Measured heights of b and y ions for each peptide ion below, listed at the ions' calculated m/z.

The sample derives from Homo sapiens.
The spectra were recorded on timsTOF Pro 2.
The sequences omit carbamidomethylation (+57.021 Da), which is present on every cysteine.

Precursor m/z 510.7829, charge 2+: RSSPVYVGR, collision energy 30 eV
527.29 ... 999 b(5)+
690.36 ... 804 b(6)+
690.39 ... 538 y(6)+
494.27 ... 504 y(4)+
864.46 ... 389 y(8)+
331.17 ... 347 b(3)+
777.43 ... 323 y(7)+
846.45 ... 270 b(8)+
789.43 ... 252 b(7)+
593.34 ... 185 y(5)+
428.23 ... 134 b(4)+
331.21 ... 99 y(3)+
244.14 ... 91 b(2)+
232.14 ... 30 y(2)+

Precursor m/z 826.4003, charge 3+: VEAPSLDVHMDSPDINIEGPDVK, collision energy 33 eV
1089.52 ... 999 y(20)++
644.33 ... 793 y(6)+
1125.04 ... 764 y(21)++
300.16 ... 691 b(3)+
1189.56 ... 573 y(22)++
484.24 ... 543 b(5)+
757.41 ... 521 y(7)+
515.28 ... 514 y(5)+
598.81 ... 463 y(11)++
436.23 ... 448 y(8)++
597.78 ... 448 b(11)++
871.45 ... 426 y(8)+
1283.65 ... 404 y(12)+
641.29 ... 397 b(12)++
712.35 ... 397 b(7)+
642.33 ... 345 y(12)++
1041.00 ... 345 y(19)++
229.12 ... 338 b(2)+
397.21 ... 330 b(4)+
883.42 ... 330 y(16)++
860.90 ... 323 b(16)++
803.87 ... 309 b(15)++
747.33 ... 294 b(14)++
458.26 ... 257 y(4)+
833.89 ... 257 y(15)++
1666.77 ... 250 y(15)+
492.77 ... 213 y(9)++
361.21 ... 206 y(3)+
765.36 ... 206 y(14)++
997.48 ... 206 y(18)++
689.82 ... 191 b(13)++
811.42 ... 191 b(8)+
1398.67 ... 191 y(13)+
246.18 ... 184 y(2)+
940.94 ... 176 y(17)++
1194.55 ... 169 b(11)+
597.32 ... 147 b(6)+
917.44 ... 88 b(17)++
1099.56 ... 88 y(10)+
1493.66 ... 88 b(14)+
1196.62 ... 81 y(11)+
1116.51 ... 73 b(21)++
1166.04 ... 73 b(22)++

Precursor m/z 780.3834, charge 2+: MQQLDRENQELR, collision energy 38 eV
545.30 ... 999 y(4)+
288.20 ... 866 y(2)+
417.25 ... 706 y(3)+
1272.56 ... 679 b(10)+
501.25 ... 546 b(4)+
772.38 ... 333 b(6)+
1015.46 ... 320 b(8)+
944.49 ... 293 y(7)+
1143.52 ... 160 b(9)+
659.35 ... 133 y(5)+

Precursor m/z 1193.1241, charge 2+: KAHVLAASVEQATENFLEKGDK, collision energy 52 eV
337.20 ... 999 b(3)+
447.26 ... 686 y(4)+
1435.75 ... 686 b(14)+
1079.54 ... 674 y(9)+
436.27 ... 505 b(4)+
549.35 ... 409 b(5)+
1508.72 ... 409 y(13)+
576.30 ... 361 y(5)+
778.46 ... 313 b(8)+
620.39 ... 277 b(6)+
877.53 ... 277 b(9)+
691.42 ... 253 b(7)+
1006.57 ... 144 b(10)+